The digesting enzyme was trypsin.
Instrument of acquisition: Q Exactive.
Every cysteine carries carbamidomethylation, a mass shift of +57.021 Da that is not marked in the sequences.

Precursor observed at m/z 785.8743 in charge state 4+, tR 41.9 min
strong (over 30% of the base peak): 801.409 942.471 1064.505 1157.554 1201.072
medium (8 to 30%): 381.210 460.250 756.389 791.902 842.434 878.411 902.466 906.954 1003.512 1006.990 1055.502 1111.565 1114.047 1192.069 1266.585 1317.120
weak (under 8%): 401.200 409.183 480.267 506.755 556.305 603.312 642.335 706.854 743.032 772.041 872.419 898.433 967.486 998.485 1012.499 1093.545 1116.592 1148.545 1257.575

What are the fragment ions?
1201.072 [y21^2] | 1064.505 [y18^2] | 1157.554 [y20^2] | 942.471 [y16^2] | 1114.047 [y19^2] | 1006.990 [y17^2] | 906.954 [y15^2] | 842.434 [y14^2] | 1266.585 [y22^2] | 1192.069 [y21-H2O^2] | 1317.120 [y23^2] | 1055.502 [y18-H2O^2] | 878.411 [y23^3] | 460.250 [y4] | 791.902 [y13^2] | 756.389 [y12^2] | 998.485 [y17-NH3^2] | 898.433 [y15-NH3^2] | 743.032 [y19^3] | 1257.575 [y22-H2O^2] | 1148.545 [y20-H2O^2] | 409.183 [b4] | 706.854 [y11^2] | 772.041 [y20^3] | 642.335 [y10^2]

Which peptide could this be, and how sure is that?
  GFGFVTMSSVDEAETAVEKFNRYDLN[Deamidated]GR 90%

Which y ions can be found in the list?
y4, y10, y11, y12, y13, y14, y15, y16, y17, y18, y19, y20, y21, y22 and y23.

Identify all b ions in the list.
b4.

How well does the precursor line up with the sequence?
Calculated m/z 785.8712 implies an error of +3.9 ppm.

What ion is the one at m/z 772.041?
The peak at m/z 772.041 comes from y20^3, that is, the last 20 residues (SVDEAETAVEKFNRYDLNGR), charge 3+.